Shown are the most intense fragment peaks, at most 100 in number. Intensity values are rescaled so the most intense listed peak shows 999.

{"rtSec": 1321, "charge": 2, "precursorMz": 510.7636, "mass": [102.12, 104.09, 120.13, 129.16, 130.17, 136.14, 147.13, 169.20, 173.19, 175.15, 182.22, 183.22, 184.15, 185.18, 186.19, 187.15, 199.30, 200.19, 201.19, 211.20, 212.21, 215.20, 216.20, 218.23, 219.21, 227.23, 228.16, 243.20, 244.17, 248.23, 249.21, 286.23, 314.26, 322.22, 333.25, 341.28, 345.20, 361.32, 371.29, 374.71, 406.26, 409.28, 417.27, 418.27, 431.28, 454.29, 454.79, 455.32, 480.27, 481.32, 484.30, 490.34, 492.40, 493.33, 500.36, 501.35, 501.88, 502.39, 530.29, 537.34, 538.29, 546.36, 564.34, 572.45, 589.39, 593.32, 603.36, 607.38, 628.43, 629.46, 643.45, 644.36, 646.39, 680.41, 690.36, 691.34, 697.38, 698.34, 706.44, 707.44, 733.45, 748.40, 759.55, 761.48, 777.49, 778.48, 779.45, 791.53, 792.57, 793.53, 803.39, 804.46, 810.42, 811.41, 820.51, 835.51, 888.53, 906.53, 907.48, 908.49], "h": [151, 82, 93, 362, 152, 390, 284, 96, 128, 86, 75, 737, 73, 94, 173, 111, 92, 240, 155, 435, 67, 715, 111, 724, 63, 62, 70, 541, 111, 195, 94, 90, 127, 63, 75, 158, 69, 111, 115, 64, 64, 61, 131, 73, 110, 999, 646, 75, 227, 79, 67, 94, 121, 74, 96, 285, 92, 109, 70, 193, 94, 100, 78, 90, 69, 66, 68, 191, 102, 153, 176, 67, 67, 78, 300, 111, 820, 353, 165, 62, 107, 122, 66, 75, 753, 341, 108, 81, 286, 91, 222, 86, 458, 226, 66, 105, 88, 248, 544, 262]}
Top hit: LPIC(cam)GFDAK, very high, 99%
Modified residues: carbamidomethylation on C4 | Formula: C46H73N11O13S | Calculated monoisotopic mass: 1019.5110 Da | Error: +1.6 ppm | Bonds covered: 8 of 8 | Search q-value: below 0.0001 | Protein match: Transcription elongation factor NusA (Nmar_1065, A9A4I3) | Protein positions: 3-11 | Order not shown by the fragments: none
Peaks accounted for:
y1 147.13
y2 218.23
y3 333.25
y4 480.27
y5 537.34
y6 697.38
y7 810.42
y8 907.48
y8^2 454.29
b2 211.20
b4 484.30
b7 803.39
y1-H2O 129.16
y2-H2O 200.19
a2 183.22
prec-H2O^2 501.88
imm F 120.13
y4+i 481.32
y6+i 698.34
b7+i 804.46
y7+i 811.41
y8+i 908.49

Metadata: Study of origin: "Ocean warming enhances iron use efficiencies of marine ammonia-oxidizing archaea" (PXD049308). organism=Nitrosopumilus maritimus SCM1. The sample: strain: SCM1; material: whole cells; medium: trace metal clean medium with 1 mM ammonia. Cleavage enzyme: trypsin. Instrument = Orbitrap Fusion. MS2 resolution: low (0.5 m/z tolerance).